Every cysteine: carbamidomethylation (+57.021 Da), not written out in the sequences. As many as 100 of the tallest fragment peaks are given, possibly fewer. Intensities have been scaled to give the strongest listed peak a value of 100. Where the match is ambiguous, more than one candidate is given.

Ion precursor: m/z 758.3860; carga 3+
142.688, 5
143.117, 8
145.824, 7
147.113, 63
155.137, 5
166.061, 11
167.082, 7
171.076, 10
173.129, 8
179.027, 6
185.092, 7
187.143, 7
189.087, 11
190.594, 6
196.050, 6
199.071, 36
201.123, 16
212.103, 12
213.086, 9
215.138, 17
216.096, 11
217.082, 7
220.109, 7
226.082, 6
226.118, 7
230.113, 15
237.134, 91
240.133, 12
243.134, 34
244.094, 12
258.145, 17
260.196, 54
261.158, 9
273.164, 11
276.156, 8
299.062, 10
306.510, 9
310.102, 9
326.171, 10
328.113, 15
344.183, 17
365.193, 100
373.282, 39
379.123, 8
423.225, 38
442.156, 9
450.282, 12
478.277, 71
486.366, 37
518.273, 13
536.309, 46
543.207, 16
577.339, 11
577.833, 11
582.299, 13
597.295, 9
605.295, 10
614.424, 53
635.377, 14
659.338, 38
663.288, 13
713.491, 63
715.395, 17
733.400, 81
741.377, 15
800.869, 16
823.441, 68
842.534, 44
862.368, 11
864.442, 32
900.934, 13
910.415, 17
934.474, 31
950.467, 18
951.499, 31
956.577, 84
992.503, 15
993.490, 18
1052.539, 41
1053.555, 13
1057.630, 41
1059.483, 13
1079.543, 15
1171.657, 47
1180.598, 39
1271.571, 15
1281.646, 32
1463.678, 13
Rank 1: VHQIPSAMQTGATQGMVLFEK
ID confidence: high, 99%
Modifications: none
Molecular formula: C99H161N27O30S2
Calculated mass: 2272.1344 Da
Precursor mass error: +0.8 ppm
Intensity explained: 44%
Backbone bonds with an ion: 15 of 20
Labelled peaks:
* 147.11 = y1
* 276.16 = y2
* 423.23 = y3
* 536.31 = y4
* 635.38 = y5
* 823.44 = y7
* 951.50 = y8
* 1052.54 = y9
* 1180.60 = y11
* 1281.65 = y12
* 237.13 = b2
* 365.19 = b3
* 478.28 = b4
* 733.40 = b7
* 864.44 = b8
* 992.50 = b9
* 258.15 = y2-H2O
* 934.47 = y8-NH3
* 582.30 = y11-NH3^2
* 715.40 = b7-H2O
* 450.28 = a4
* 167.08 = internal PS-H2O
* 185.09 = internal PS
* 212.10 = internal QT-H2O
* 230.11 = internal QT
Probable co-eluting peptide: ESENTNEVQLLLK [z=2] - b2 217.08, y2 260.20, y3 373.28, y4 486.37, y5 614.42, y6 713.49, y7 842.53, y8 956.58, y9 1057.63

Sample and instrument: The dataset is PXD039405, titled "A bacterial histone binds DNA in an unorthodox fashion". The study tests whether the histone-fold protein Bd0055 is an abundant chromatin component in the predatory bacterium Bdellovibrio bacteriovorus. Label-free proteomics was done on whole cell extracts of attack-phase cells and on sucrose-gradient fractions (soluble top fraction versus nucleoid fraction) to measure protein abundance and nucleoid enrichment. This deposit holds whole cell extract runs and top-fraction runs, each in duplicate. The sample was digested using trypsin. For these spectra the fragmentation method was HCD.